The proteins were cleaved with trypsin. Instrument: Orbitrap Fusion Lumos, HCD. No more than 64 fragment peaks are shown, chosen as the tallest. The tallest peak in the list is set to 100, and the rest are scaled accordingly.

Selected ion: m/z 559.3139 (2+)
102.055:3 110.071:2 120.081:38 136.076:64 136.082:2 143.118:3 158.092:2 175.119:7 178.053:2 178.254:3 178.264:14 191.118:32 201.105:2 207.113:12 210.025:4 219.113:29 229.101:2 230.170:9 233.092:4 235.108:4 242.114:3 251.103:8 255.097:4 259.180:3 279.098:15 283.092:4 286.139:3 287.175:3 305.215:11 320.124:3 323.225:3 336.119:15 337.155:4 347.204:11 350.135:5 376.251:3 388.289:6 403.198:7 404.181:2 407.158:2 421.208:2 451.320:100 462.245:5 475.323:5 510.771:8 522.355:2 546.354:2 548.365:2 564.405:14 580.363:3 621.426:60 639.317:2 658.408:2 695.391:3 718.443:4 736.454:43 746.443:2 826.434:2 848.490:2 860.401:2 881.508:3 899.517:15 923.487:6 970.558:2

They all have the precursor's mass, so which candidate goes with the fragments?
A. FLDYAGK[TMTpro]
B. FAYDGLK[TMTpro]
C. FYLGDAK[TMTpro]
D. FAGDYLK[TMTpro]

Candidate B: FAYDGLK[TMTpro].

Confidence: 0.99
Identified fragments: 451.32 y1 | 136.08 immonium Y | 621.43 y3 | 736.45 y4 | 120.08 immonium F | 191.12 a2 | 219.11 b2 | 336.12 internal-YDG | 279.10 internal-YD | 899.52 y5 | 564.41 y2 | 207.11 internal-AY-CO | 305.22 intact tag | 251.10 internal-YD-CO | 350.14 internal-AYD | 718.44 y4-H2O | 235.11 internal-AY | 286.14 internal-DGL | 881.51 y5-H2O | 407.16 internal-AYDG | 970.56 y6 | 201.11 b2-H2O